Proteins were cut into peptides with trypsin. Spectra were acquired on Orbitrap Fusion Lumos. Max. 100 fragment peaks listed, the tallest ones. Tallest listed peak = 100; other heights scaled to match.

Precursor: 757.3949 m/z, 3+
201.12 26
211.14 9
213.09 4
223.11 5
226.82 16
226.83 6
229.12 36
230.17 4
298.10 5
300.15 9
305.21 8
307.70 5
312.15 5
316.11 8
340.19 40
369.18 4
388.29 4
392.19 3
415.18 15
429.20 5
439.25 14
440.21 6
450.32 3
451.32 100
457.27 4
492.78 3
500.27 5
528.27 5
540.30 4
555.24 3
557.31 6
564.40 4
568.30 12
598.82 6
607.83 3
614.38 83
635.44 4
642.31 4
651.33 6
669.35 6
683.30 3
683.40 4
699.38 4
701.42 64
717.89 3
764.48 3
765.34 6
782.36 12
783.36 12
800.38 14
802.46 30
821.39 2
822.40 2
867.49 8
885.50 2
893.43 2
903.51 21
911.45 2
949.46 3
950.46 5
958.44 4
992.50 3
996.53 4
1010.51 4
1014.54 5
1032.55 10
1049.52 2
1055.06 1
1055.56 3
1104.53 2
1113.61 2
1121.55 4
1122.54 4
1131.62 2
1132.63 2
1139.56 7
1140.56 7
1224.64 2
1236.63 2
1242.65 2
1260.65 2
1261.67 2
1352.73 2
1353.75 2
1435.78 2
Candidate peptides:
* VEADLNGTPIEVETTSYK[TMTpro] (confidence 99%)
PTMs: a TMTpro tag on K18 | Monoisotopic mass: 2269.1650 Da | Precursor mass error: -0.9 ppm | Intensity explained: 79% | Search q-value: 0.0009 | Source protein: Major outer membrane protein (Bd0427, Q6MQN4) | Neutral mass: 2269.163 Da | Stretches of unproven order: V1-E2, G7-T8, P9-I10
What each peak is: {"201.12": "a2", "211.14": "int(PI)", "229.12": "b2", "298.10": "int(EAD-H2O)", "300.15": "b3", "305.21": "intact tag", "307.70": "y2 2+", "316.11": "int(EAD)", "340.19": "int(PIE)", "415.18": "b4", "429.20": "int(EADL)", "439.25": "int(PIEV)", "451.32": "y1", "500.27": "a5", "528.27": "b5", "557.31": "y7-H2O 2+", "568.30": "int(PIEVE)", "614.38": "y2", "642.31": "b6", "669.35": "int(PIEVET)", "683.40": "y3-H2O", "701.42": "y3", "782.36": "b8-H2O", "783.36": "b8-NH3", "800.38": "b8", "802.46": "y4", "885.50": "y5-H2O", "903.51": "y5", "992.50": "b10-H2O", "1010.51": "b10", "1014.54": "y6-H2O", "1032.55": "y6", "1113.61": "y7-H2O", "1121.55": "b11-H2O", "1122.54": "b11-NH3", "1131.62": "y7", "1132.63": "y7 iso1", "1139.56": "b11", "1140.56": "b11 iso1", "1242.65": "y8-H2O", "1260.65": "y8"}